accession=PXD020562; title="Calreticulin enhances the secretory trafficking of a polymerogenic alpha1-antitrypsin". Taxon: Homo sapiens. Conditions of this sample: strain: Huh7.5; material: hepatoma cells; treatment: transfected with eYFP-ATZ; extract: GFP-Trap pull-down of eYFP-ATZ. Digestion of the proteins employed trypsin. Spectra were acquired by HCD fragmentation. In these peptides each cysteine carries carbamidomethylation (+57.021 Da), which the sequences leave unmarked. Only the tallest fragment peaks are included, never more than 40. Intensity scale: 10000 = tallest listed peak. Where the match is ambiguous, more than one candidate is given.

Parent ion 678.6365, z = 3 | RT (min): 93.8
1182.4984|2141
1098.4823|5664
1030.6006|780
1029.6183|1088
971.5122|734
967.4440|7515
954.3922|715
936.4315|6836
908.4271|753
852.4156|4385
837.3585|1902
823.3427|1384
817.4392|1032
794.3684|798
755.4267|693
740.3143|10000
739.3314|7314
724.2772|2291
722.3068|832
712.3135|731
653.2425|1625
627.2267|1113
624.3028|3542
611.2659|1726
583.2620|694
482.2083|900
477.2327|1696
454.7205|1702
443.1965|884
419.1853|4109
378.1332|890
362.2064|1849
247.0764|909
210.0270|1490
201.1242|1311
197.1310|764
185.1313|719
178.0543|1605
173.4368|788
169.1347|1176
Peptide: IACHEEPVMDLDFDSQK
ID confidence: near certain, 99%
Modified residues: only the fixed ones; Precursor mass error: +0.3 ppm; Backbone bonds with an ion: 11 of 16; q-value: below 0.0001; Species: Homo sapiens; Neutral mass: 2032.888 Da; Order taken from the database: I1-A2, C3-E5, S15-K17
Fragment ions: 169.1347 internal PV-CO | 185.1313 b2 | 197.1310 internal PV | 247.0764 internal MD | 362.2064 y3 | 378.1332 internal DFD | 419.1853 b7²⁺ | 443.1965 internal PVMD | 477.2327 y4 | 611.2659 b5 | 624.3028 y5 | 712.3135 a6 | 739.3314 y6 | 740.3143 b6 | 837.3585 b7 | 852.4156 y7 | 936.4315 b8 | 967.4440 y8 | 1098.4823 y9 | 1182.4984 b10